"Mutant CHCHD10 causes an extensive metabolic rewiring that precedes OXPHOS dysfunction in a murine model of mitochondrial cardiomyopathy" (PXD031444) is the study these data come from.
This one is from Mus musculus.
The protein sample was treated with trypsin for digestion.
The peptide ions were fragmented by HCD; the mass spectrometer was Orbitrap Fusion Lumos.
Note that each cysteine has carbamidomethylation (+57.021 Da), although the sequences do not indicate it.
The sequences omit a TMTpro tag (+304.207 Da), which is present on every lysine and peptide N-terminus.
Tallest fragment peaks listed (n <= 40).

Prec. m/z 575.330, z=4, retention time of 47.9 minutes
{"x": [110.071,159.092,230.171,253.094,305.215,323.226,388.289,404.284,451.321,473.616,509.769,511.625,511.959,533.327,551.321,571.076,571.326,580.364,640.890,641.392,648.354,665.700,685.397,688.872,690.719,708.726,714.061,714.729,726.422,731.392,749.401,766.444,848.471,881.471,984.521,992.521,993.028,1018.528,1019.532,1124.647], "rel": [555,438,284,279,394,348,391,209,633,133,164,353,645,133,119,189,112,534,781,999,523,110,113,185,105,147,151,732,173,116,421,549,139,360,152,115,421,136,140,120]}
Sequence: VEDTVKHDWEK
Probability: 0.99
Molecular formula: C85[13C]21H167N19[15N]6O30
Theoretical neutral mass: 2297.2837 Da
Bond coverage: 10 of 10
Source protein: Thioredoxin reductase 1, cytoplasmic (Txnrd1, Q9JMH6)
Location: 204-214
Organism: Mus musculus
Peak assignments: y(1) 451.321 | y(2) 580.364 | y(3) 766.444 | y(4) 881.471 | y(5) 1018.528 | y(5)^2 509.769 | b(1) 404.284 | b(2) 533.327 | b(3) 648.354 | b(4) 749.401 | b(5) 848.471 | b(6)^2 640.890 | b(8)^3 511.625 | b(4)-H2O 731.392 | precursor-NH3^4 571.076 | int. HD 253.094 | int. KHD 685.397 | immonium H 110.071 | immonium W 159.092 | cleaved tag 305.215 | b(8)^3 13C 511.959 | precursor-NH3^4 13C 571.326 | b(6)^2 13C 641.392 | y(5) 13C 1019.532